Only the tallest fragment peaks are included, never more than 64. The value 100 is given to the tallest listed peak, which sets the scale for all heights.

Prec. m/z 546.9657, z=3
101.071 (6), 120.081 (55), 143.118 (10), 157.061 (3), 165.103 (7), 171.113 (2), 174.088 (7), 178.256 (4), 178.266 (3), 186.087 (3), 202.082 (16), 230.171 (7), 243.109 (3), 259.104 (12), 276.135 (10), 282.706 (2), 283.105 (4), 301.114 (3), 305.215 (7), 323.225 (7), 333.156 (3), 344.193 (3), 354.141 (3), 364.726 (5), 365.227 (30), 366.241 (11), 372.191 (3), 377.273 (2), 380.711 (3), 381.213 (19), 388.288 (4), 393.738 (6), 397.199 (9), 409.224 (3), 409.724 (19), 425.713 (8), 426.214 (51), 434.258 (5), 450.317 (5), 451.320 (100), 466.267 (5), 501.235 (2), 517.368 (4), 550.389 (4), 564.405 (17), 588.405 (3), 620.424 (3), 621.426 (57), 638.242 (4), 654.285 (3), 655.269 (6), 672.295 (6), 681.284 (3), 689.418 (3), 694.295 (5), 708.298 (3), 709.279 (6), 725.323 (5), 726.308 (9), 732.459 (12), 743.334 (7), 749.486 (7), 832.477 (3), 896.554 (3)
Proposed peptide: NSGIENGAFQGLK(tmtpro) [0.99]
Modifications: a TMTpro tag on K13
Calculated mass: 1637.8698 Da
Bond coverage: 10 of 12
Protein's organism: Mus musculus
Fragment ions:
* 101.071 = imm(Q)
* 120.081 = imm(F)
* 143.118 = internal GI-CO
* 171.113 = internal GI
* 174.088 = a(2)
* 186.087 = internal QG
* 202.082 = b(2)
* 243.109 = internal NGA
* 259.104 = b(3)
* 276.135 = internal FQ
* 282.706 = y(2)++
* 283.105 = internal ENG-H2O
* 301.114 = internal ENG
* 305.215 = cleaved tag
* 333.156 = internal FQG
* 344.193 = a(4)
* 372.191 = b(4)
* 451.320 = y(1)
* 501.235 = b(5)
* 564.405 = y(2)
* 621.426 = y(3)
* 654.285 = b(7)-H2O
* 655.269 = b(7)-NH3
* 672.295 = b(7)
* 725.323 = b(8)-H2O
* 726.308 = b(8)-NH3
* 732.459 = y(4)-NH3
* 743.334 = b(8)
* 749.486 = y(4)
* 896.554 = y(5)

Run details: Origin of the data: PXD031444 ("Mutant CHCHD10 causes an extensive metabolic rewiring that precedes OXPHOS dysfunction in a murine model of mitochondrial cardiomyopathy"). Material from Mus musculus was analysed. Experimental condition: material: heart. Digest: trypsin. Spectra were recorded on Orbitrap Fusion Lumos using HCD fragmentation.